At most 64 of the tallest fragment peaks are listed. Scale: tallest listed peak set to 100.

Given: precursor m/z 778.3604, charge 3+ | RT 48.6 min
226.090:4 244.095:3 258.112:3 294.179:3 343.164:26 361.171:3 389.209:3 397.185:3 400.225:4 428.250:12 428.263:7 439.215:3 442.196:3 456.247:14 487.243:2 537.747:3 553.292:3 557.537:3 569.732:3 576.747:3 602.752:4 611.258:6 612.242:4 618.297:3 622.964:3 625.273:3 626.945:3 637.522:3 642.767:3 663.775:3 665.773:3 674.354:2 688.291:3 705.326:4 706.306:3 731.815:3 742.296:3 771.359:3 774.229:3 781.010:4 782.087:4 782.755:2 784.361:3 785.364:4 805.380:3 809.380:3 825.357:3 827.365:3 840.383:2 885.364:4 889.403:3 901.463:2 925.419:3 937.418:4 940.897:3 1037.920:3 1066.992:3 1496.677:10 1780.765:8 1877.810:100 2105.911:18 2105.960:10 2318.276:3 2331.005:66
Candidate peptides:
#1 VQDIPTGADSC(pam)VTSLSC(pam)DSHR (90%)
Mods: propionamide on C11 and propionamide on C17
Calculated mass: 2332.0424 Da
Intensity explained: 44%
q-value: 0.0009
Species: Homo sapiens
Precursor neutral mass: 2332.059 Da
Residues the ladder does not order: V1-Q2, T6-S16, C17-R21
Peak identities:
226.090 4 ?
244.095 3 internal-QD
258.112 3 ?
294.179 3 ?
343.164 26 b3
361.171 3 ?
389.209 3 ?
397.185 3 ?
400.225 4 ?
428.250 12 a4
428.263 7 ?
439.215 3 b4-17
442.196 3 internal-PTGAD
456.247 14 b4
487.243 2 ?
537.747 3 ?
553.292 3 b5
557.537 3 ?
569.732 3 ?
576.747 3 ?
602.752 4 ?
611.258 6 ?
612.242 4 ?
618.297 3 ?
622.964 3 ?
625.273 3 ?
626.945 3 ?
637.522 3 ?
642.767 3 ?
663.775 3 ?
665.773 3 ?
674.354 2 ?
688.291 3 y5
705.326 4 ?
706.306 3 ?
731.815 3 ?
742.296 3 ?
771.359 3 ?
774.229 3 ?
781.010 4 ?
782.087 4 ?
782.755 2 ?
784.361 3 ?
785.364 4 ?
805.380 3 ?
809.380 3 ?
825.357 3 ?
827.365 3 ?
840.383 2 ?
885.364 4 ?
889.403 3 ?
901.463 2 ?
925.419 3 ?
937.418 4 ?
940.897 3 ?
1037.920 3 ?
1066.992 3 ?
1496.677 10 ?
1780.765 8 y16
1877.810 100 y17
2105.911 18 y19
2105.960 10 ?
2318.276 3 ?
2331.005 66 ?

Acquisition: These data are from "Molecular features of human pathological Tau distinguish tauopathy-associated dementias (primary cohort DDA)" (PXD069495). The origin of the sample is Homo sapiens. Experimental condition: material: cerebral cortex; clinical group: Alzheimer disease; extract: sarkosyl-insoluble fraction. For digestion, trypsin was used. Instrument used: timsTOF Pro.